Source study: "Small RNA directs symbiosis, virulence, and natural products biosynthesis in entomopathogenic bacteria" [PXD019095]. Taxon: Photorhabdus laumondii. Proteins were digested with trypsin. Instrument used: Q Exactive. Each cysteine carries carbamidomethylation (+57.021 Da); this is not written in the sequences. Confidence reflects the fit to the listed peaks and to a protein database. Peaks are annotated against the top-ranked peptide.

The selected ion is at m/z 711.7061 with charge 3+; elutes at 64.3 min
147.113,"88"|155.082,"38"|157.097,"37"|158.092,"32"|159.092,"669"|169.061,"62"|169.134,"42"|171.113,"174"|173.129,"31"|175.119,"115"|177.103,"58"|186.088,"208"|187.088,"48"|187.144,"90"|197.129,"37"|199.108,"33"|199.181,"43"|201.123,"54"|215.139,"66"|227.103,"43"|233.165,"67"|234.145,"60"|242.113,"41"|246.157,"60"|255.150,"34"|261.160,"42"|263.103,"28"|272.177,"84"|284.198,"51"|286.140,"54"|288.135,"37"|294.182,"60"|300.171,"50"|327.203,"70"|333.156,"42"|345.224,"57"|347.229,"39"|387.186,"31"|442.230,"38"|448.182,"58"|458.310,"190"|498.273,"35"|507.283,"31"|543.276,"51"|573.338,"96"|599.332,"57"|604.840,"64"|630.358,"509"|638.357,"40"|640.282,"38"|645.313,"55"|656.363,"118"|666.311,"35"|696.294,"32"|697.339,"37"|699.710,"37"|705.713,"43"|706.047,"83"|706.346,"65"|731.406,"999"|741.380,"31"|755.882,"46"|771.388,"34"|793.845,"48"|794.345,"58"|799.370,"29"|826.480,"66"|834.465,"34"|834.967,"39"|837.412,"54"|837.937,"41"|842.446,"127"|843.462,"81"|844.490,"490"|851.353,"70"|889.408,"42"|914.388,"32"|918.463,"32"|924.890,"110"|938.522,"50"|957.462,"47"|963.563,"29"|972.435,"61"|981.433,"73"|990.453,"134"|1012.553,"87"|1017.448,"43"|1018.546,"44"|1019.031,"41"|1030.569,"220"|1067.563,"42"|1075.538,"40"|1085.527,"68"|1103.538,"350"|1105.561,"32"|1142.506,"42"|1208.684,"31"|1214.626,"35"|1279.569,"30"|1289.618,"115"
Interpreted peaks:
175.12 y1
246.16 y2
345.22 y3
458.31 y4
573.34 y5
630.36 y6
731.41 y7
844.49 y8
1030.57 y9
843.46 y15++
186.09 b2
333.16 b3
448.18 b4
889.41 b8
990.45 b9
1103.54 b10
1289.62 b11
645.31 b11++
826.48 y8-H2O
1012.55 y9-H2O
834.47 y15-H2O++
169.06 b2-NH3
972.44 b9-H2O
1085.53 b10-H2O
158.09 a2
1075.54 a10
171.11 VA internal
187.14 TL-CO internal
197.13 TL-H2O internal
199.11 PT internal
215.14 TL internal
263.10 FD internal
272.18 LW-CO internal
284.20 LVA internal
286.14 GDL internal
300.17 LW internal
327.20 PTK internal
387.19 LTGD internal
442.23 DPTK internal
543.28 PTKDT internal
656.36 PTKDTL internal
159.09 W immonium
187.09 b2 isotope
834.97 y15-H2O++ isotope
Possible peptides:
1. ANFDPTKDTLWLTGDLVAR [99%]
Mods: none; Formula: C96H149N25O30; Explained intensity: 69%; Protein's organism: Photorhabdus laumondii; Neutral mass: 2132.096 Da